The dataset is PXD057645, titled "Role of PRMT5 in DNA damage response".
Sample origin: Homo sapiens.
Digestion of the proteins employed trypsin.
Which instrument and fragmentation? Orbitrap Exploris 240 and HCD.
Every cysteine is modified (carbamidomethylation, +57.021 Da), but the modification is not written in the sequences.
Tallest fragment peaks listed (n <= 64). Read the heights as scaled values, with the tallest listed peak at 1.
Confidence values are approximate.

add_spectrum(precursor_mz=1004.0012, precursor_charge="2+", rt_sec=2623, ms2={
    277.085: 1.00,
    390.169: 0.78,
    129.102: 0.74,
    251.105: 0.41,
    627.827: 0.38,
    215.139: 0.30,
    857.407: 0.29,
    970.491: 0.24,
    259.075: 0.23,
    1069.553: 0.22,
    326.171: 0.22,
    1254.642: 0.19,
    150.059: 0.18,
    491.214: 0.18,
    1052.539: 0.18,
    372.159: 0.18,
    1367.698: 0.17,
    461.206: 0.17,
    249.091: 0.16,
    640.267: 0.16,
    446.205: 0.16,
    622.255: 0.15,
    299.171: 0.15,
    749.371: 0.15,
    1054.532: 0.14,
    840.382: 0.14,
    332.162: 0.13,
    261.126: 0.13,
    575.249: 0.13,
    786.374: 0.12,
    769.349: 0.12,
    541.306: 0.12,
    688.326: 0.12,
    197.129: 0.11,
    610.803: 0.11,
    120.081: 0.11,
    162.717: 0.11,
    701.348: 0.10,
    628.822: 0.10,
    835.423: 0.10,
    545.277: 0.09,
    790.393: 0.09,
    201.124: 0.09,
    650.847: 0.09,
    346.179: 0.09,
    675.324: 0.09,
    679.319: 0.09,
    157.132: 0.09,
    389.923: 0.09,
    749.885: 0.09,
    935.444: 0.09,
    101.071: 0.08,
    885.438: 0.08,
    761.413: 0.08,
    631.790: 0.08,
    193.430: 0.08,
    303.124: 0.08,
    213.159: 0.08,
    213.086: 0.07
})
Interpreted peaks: {"y1": 150.059, "y2": 251.105, "y5": 640.267, "b5": 541.306, "b8": 857.407, "b9": 970.491, "b10": 1069.553, "b12": 1254.642, "b12^2": 627.827, "y3-H2O": 346.179, "y5-H2O": 622.255, "b8-NH3": 840.382, "b10-NH3": 1052.539, "b14-NH3^2": 749.371, "a2": 157.132, "internal NAI": 299.171, "internal AIM[Oxidation]": 332.162, "internal IM[Oxidation]E-H2O": 372.159, "internal IM[Oxidation]E": 390.169, "internal NAIM[Oxidation]": 446.205, "internal AIM[Oxidation]E": 461.206, "internal M[Oxidation]ELT": 491.214}
Proposed peptide: ALKNNSNDIVNAIM[Oxidation]ELTM (confidence 90%)
Mods: oxidation on M14; Intensity explained: 45%; Backbone bonds with an ion: 8 of 17; Protein match: Nascent polypeptide-associated complex subunit alpha (NACA, Q13765); Organism: Homo sapiens; Precursor neutral mass: 2005.988 Da